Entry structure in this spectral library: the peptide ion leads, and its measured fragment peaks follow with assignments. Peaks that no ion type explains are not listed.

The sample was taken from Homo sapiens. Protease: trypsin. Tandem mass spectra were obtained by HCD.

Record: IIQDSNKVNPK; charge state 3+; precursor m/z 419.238
```
129.1023; 0.662 [y1-H2O]
130.0864; 0.116 [y1-NH3]
147.1129; 0.301 [y1]
199.1806; 0.797 [a2]
226.1552; 0.238 [y2-H2O]
227.1753; 0.125 [b2]
242.1501; 0.128 [internal IQ]
244.0930; 0.155 [internal QD]
244.1656; 1.000 [y2]
341.1812; 0.127 [y3-NH3]
358.2086; 0.423 [y3]
393.7271; 0.119 [y7^2]
451.2411; 0.094 [y8^2]
457.2763; 0.209 [y4]
506.2646; 0.352 [y9-H2O^2]
506.7575; 0.558 [y9-NH3^2]
515.2700; 0.150 [y9^2]
585.3720; 0.135 [y5]
786.4421; 0.223 [y7]
901.4745; 0.401 [y8]
```
ID confidence: 99%

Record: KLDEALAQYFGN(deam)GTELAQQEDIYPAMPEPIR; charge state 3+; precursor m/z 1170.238
```
385.2540; 0.130 [y3]
455.7431; 0.031 [y8^2]
611.3508; 0.464 [y5]
670.3719; 0.088 [b6]
741.4113; 0.079 [b7]
742.3948; 0.125 [y6]
813.4266; 0.029 [y7]
869.4763; 0.128 [b8]
910.4799; 1.000 [y8]
1032.5388; 0.150 [b9]
1073.5403; 0.430 [y9]
1179.5873; 0.116 [b10]
1180.5944; 0.121 [b10 13C]
1186.6304; 0.169 [y10]
1218.6107; 0.034 [b11-H2O]
1236.6167; 0.045 [b11]
1301.6648; 0.146 [y11]
1351.6566; 0.044 [b12]
1430.6923; 0.166 [y12]
1558.7432; 0.039 [y13]
1638.7502; 0.043 [b15]
1686.8322; 0.037 [y14]
1751.8478; 0.042 [b16]
1822.8634; 0.038 [b17]
1950.9523; 0.040 [b18]
```
ID confidence: 99%

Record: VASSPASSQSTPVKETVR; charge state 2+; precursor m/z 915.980
```
171.1120; 0.072 [b2]
175.1184; 0.111 [y1]
274.1866; 0.041 [y2]
327.1665; 0.093 [b4-H2O]
375.2369; 0.065 [y3]
471.2157; 0.059 [internal PASSQ]
504.2751; 0.097 [y4]
632.3713; 0.082 [y5]
743.8932; 1.000 [y14^2]
787.4074; 0.267 [y15^2]
787.9105; 0.291 [y15^2 13C]
815.3777; 0.068 [b9]
828.4907; 0.495 [y7]
830.9270; 0.207 [y16^2]
831.4286; 0.312 [y16^2 13C]
906.9672; 0.076 [parent-H2O^2]
907.4689; 0.119 [parent-NH3^2]
907.9683; 0.229 [parent-NH3^2 13C]
929.5382; 0.114 [y8]
1016.5702; 0.331 [y9]
1144.6334; 0.198 [y10]
1231.6666; 0.221 [y11]
1318.6921; 0.207 [y12]
1389.7417; 0.074 [y13]
```
ID confidence: 99%